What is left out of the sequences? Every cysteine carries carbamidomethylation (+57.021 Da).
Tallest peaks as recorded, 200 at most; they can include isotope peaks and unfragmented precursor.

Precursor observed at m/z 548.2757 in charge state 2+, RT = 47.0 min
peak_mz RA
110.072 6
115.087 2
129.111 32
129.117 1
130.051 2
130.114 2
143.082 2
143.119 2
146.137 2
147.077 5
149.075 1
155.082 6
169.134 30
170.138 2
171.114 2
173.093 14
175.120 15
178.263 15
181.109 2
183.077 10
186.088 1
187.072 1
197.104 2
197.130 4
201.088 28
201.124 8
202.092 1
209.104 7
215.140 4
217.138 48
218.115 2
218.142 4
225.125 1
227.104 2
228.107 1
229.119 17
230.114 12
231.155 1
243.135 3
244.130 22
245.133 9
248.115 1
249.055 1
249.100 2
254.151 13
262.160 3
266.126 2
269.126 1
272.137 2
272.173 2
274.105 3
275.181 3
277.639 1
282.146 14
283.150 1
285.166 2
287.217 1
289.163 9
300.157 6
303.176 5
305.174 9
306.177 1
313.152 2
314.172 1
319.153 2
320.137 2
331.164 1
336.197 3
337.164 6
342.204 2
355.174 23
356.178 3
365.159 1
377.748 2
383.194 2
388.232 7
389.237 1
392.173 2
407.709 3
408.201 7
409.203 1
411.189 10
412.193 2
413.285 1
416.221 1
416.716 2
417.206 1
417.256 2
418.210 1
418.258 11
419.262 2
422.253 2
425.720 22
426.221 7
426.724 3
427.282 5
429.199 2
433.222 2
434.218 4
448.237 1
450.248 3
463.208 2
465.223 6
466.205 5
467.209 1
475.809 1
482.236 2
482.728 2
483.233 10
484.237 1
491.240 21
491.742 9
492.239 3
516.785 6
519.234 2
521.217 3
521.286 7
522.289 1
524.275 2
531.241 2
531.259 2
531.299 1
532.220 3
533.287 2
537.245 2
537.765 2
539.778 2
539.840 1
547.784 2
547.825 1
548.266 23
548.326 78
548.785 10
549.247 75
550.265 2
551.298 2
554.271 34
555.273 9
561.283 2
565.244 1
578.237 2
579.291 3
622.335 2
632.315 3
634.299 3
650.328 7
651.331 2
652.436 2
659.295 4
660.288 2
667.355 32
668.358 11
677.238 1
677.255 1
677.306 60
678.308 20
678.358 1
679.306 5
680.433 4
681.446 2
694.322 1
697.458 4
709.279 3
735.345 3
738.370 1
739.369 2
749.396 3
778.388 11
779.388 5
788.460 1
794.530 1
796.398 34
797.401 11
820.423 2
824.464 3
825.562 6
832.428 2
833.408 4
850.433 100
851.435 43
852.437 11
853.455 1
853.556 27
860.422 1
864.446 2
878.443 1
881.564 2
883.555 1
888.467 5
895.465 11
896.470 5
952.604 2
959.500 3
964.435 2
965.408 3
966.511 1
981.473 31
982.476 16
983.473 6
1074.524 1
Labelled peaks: 147.077 -> y1 | 218.115 -> y2 | 355.174 -> y3 | 483.233 -> y4 | 554.271 -> y5 | 277.639 -> y5²⁺ | 667.355 -> y6 | 796.398 -> y7 | 895.465 -> y8 | 448.237 -> y8²⁺ | 966.511 -> y9 | 201.088 -> b2 | 300.157 -> b3 | 429.199 -> b4 | 878.443 -> b8 | 130.051 -> y1-NH3 | 337.164 -> y3-H2O | 465.223 -> y4-H2O | 466.205 -> y4-NH3 | 537.245 -> y5-NH3 | 269.126 -> y5-NH3²⁺ | 650.328 -> y6-NH3 | 778.388 -> y7-H2O | 183.077 -> b2-H2O | 282.146 -> b3-H2O | 411.189 -> b4-H2O | 524.275 -> b5-H2O | 860.422 -> b8-H2O | 173.093 -> a2 | 314.172 -> internal-ELA | 342.204 -> internal-VEL | 408.201 -> internal-AQHA | 450.248 -> internal-LAQH | 110.072 -> H immonium | 202.092 -> b2 M+1 | 283.150 -> b3-H2O M+1 | 356.178 -> y3 M+1 | 409.203 -> internal-AQHA M+1 | 412.193 -> b4-H2O M+1 | 467.209 -> y4-NH3 M+1 | 484.237 -> y4 M+1 | 555.273 -> y5 M+1 | 651.331 -> y6-NH3 M+1 | 668.358 -> y6 M+1 | 779.388 -> y7-H2O M+1 | 797.401 -> y7 M+1 | 896.470 -> y8 M+1
Proposed peptides:
  EAVELAQHAQ - 99%
Modified residues: none
Formula: C46H74N14O17
Matched intensity: 25%
Protein: 4-hydroxy-tetrahydrodipicolinate synthase (dapAch2, Q2KAF2)

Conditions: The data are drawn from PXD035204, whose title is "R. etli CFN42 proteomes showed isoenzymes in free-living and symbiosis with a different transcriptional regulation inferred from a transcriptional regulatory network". The specimen is from Rhizobium etli CFN 42. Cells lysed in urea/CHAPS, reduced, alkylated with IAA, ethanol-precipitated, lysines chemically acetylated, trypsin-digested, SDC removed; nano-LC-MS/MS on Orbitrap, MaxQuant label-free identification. Sample details: strain: CFN42; material: bacteroids from root nodules; setting: symbiosis with Phaseolus vulgaris; time: 18 days post-inoculation. The enzyme used for digestion was trypsin. Fragmentation by HCD; spectra measured on LTQ.